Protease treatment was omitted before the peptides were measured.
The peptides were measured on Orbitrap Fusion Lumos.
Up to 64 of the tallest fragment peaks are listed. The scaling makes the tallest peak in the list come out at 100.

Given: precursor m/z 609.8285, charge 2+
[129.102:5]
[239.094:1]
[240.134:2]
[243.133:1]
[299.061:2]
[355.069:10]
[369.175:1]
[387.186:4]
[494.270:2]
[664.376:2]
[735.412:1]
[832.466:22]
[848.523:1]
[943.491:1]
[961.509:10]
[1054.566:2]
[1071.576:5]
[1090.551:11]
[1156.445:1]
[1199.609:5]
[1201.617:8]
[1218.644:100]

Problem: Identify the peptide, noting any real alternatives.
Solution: KEEPAGLATRF
ID confidence: 99%

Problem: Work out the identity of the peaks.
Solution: 240.13: b2-H2O; 369.18: b3-H2O; 387.19: b3; 494.27: y4; 664.38: y6; 735.41: y7; 832.47: y8; 943.49: y9-H2O; 961.51: y9; 1090.55: y10; 1218.64: parent

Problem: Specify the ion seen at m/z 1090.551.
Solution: Ion y10 is the peak at m/z 1090.551: the last 10 residues (EEPAGLATRF), charge 1+.

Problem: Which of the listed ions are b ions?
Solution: b3.